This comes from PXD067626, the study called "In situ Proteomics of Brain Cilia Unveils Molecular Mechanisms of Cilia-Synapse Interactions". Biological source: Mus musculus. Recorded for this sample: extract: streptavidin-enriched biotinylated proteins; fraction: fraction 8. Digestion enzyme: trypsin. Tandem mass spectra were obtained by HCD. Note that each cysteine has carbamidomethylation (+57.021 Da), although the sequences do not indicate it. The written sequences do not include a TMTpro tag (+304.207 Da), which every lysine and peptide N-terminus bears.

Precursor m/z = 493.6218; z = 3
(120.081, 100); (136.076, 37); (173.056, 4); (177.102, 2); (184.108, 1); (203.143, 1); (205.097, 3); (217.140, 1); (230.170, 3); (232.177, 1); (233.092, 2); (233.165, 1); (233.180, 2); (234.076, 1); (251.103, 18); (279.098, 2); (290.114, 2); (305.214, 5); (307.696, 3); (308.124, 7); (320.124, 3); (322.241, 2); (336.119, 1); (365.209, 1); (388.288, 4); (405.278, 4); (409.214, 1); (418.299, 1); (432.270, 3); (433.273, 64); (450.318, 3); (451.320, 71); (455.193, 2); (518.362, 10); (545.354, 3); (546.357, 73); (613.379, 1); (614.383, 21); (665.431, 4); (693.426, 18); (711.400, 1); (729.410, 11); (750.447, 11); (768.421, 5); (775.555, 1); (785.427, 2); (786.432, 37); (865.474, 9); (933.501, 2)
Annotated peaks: [(451.320, "y(1) +K"), (614.383, "y(2) +Y"), (307.696, "y(2) 2+"), (729.410, "y(3) +D"), (365.209, "y(3) 2+"), (786.432, "y(4) +G"), (933.501, "y(5) +F"), (433.273, "b(1) +Q"), (546.357, "b(2) +I"), (693.426, "b(3) +F"), (750.447, "b(4) +G"), (865.474, "b(5) +D"), (711.400, "y(3)-H2O"), (768.421, "y(4)-H2O"), (405.278, "a(1)"), (518.362, "a(2)"), (665.431, "a(3)"), (173.056, "GD internal"), (177.102, "FG-CO internal"), (205.097, "FG internal"), (251.103, "DY-CO internal"), (279.098, "DY internal"), (320.124, "FGD internal"), (336.119, "GDY internal"), (120.081, "imm F"), (136.076, "imm Y"), (305.214, "intact tag")]
Candidate sequences:
1. QIFGDYK (99%)
PTMs: only the fixed ones; Chemical formula: C57[13C]14H109N11[15N]4O18; Matched intensity: 92%; Backbone bonds with an ion: 6 of 6; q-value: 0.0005; From protein: Myelin proteolipid protein (Plp1, P60202)